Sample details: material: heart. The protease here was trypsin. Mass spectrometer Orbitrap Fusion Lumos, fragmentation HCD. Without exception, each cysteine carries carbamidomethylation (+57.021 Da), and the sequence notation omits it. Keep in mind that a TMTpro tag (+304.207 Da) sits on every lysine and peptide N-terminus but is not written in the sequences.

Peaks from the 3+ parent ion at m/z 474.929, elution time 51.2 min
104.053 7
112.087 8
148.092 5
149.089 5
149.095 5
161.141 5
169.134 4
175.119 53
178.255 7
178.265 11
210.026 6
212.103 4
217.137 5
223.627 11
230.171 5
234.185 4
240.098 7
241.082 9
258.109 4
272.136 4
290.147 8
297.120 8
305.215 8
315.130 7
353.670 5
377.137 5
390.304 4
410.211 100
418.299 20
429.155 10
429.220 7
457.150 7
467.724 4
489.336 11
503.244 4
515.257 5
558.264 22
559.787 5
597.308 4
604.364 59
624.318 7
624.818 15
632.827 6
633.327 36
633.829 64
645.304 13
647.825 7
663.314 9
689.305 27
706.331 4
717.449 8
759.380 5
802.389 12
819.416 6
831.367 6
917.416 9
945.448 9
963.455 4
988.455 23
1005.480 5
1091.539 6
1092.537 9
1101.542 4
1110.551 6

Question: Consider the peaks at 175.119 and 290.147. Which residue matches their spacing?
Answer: Between the peaks lies a gap of 115.028, matching aspartate (D), for which the residue mass is 115.027.

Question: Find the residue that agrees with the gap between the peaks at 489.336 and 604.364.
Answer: Difference 115.028, in line with aspartate (D) (residue mass 115.027).

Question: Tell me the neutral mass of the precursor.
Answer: 1421.765 Da, from (m/z − 1.00728) × 3.

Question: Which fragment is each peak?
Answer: 410.211 = y6++ | 604.364 = b3 | 175.119 = y1 | 689.305 = y5-NH3 | 988.455 = y8-NH3 | 558.264 = y4-NH3 | 418.299 = b1 | 802.389 = y6-NH3 | 489.336 = b2 | 223.627 = y3++ | 917.416 = y7-NH3 | 717.449 = b4 | 305.215 = intact tag | 112.087 = R-NH3 immonium | 290.147 = y2 | 429.220 = y3-NH3 | 104.053 = M immonium | 819.416 = y6 | 353.670 = y5++ | 1005.480 = y8 | 503.244 = y8++ | 272.136 = y2-H2O | 467.724 = y7++ | 390.304 = a1 | 706.331 = y5

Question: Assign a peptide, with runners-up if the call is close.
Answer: LADLMERDR, confident, 99%

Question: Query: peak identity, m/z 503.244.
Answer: m/z 503.244 is due to y8++, that is, the last 8 residues (ADLMERDR), charge 2+.

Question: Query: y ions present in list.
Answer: y1, y2, y3, y5, y6, y7 and y8.

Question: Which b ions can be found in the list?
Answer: b1, b2, b3 and b4.